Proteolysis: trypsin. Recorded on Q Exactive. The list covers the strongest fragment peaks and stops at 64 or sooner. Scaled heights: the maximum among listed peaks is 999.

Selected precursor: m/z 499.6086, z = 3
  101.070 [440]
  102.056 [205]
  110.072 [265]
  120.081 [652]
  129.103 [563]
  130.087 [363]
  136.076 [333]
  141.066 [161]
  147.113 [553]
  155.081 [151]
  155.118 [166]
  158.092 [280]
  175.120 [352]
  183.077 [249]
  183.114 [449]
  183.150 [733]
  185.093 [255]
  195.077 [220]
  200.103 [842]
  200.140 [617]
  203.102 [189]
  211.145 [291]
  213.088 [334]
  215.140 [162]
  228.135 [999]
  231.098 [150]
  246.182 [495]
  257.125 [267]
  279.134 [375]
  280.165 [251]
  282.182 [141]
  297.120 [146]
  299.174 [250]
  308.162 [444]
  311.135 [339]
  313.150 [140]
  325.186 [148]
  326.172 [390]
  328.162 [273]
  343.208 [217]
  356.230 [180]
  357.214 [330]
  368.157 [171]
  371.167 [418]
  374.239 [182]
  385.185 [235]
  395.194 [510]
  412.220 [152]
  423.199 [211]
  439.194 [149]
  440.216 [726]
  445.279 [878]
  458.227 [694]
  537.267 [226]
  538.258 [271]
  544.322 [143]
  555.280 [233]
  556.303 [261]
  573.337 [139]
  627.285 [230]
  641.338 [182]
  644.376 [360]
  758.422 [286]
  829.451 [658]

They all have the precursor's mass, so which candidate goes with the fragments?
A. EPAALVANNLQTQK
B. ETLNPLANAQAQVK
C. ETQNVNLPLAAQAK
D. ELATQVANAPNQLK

B - ETLNPLANAQAQVK.

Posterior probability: 99%
Fragment matches: 147.11 (y1) | 246.18 (y2) | 374.24 (y3) | 445.28 (y4) | 573.34 (y5) | 644.38 (y6) | 758.42 (y7) | 829.45 (y8) | 231.10 (b2) | 458.23 (b4) | 555.28 (b5) | 129.10 (y1-H2O) | 130.09 (y1-NH3) | 356.23 (y3-H2O) | 357.21 (y3-NH3) | 213.09 (b2-H2O) | 326.17 (b3-H2O) | 440.22 (b4-H2O) | 537.27 (b5-H2O) | 538.26 (b5-NH3) | 102.06 (a1) | 203.10 (a2) | 257.13 (int. ANA) | 282.18 (int. PLA) | 299.17 (int. LAN) | 325.19 (int. LNP) | 328.16 (int. QAQ) | 385.19 (int. ANAQ) | 101.07 (immonium Q)